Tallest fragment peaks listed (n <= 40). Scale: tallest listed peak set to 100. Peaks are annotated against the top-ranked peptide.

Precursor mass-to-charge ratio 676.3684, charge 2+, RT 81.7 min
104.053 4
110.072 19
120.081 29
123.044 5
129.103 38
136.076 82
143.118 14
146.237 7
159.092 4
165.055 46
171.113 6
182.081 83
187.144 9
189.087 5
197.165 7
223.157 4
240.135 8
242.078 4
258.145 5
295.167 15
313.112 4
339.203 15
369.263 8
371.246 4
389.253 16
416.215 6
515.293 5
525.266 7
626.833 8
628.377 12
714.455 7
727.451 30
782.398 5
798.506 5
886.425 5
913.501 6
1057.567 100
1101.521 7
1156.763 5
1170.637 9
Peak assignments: 182.081 is y1 | 295.167 is y2 | 389.253 is b3 | 628.377 is b6 | 727.451 is b7 | 913.501 is b9 | 1057.567 is b11 | 1170.637 is b12 | 371.246 is b3-H2O | 143.118 is internal AV-CO | 171.113 is internal AV | 240.135 is internal PAA | 258.145 is internal SGI | 339.203 is internal PAAV | 525.266 is internal PAAVAD | 120.081 is imm F | 136.076 is imm Y
Suggested sequence: KFLPAAVADSGIY - 99%
Modified residues: none; Formula: C64H98N14O18; Matched intensity: 67%; Backbone bonds with an ion: 6 of 12; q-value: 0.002; Protein match: Interleukin-1 receptor-like 1 (IL1RL1, Q01638); Protein's organism: Homo sapiens; Observed mass: 1350.722 Da; Order taken from the database: K1-L3, P4-A6, A8-D9, S10-G11

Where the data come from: Sample source (organism): Homo sapiens. Recorded for this sample: extract: MHC class I immunoprecipitated peptides. No protease was used to prepare these peptides. These spectra were measured on orbitrap.